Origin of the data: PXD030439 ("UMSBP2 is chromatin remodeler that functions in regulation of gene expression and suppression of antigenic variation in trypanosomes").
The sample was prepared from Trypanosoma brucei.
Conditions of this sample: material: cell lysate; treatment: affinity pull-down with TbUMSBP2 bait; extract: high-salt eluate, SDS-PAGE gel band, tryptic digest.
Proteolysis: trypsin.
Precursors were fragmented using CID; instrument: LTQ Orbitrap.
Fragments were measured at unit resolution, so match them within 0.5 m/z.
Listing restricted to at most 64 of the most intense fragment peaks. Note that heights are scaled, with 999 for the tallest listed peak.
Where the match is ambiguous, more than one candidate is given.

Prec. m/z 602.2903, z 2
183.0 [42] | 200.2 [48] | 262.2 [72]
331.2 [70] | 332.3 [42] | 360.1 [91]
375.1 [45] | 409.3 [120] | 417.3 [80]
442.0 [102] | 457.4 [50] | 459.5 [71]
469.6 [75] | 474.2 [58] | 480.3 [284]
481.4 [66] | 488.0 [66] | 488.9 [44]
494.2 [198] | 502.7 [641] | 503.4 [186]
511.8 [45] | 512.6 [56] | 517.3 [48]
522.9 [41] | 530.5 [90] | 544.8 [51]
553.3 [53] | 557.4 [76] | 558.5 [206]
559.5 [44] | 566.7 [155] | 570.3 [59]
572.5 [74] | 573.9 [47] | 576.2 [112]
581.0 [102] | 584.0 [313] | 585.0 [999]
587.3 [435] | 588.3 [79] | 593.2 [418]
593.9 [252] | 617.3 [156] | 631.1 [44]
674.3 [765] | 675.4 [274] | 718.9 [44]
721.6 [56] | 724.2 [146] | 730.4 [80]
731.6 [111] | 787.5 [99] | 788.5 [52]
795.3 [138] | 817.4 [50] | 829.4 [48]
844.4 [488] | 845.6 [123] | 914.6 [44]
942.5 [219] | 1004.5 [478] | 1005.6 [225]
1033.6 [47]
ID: AQC[Carbamidomethyl]GLGHAFSR
Assignment confidence: 0.99
Alternative assignments: -
Modifications: carbamidomethylation on C3
Mass error: +3.8 ppm
Matched intensity: 56%
Bond coverage: 9 of 10
Organism: Trypanosoma brucei
Neutral mass: 1202.566 Da
Stretches of unproven order: S10-R11
Ion assignments: {"200.2": "b(2)", "262.2": "y(2)", "360.1": "b(3)", "409.3": "y(3)", "417.3": "b(4)", "480.3": "y(4)", "481.4": "y(4) M+1", "502.7": "y(9)^2", "566.7": "y(10)^2", "570.3": "b(6)-17", "587.3": "b(6)", "588.3": "b(6) M+1", "593.2": "prec-18^2", "617.3": "y(5)", "674.3": "y(6)", "675.4": "y(6) M+1", "787.5": "y(7)", "788.5": "y(7) M+1", "795.3": "b(8)", "844.4": "y(8)", "845.6": "y(8) M+1", "942.5": "b(9)", "1004.5": "y(9)", "1005.6": "y(9) M+1"}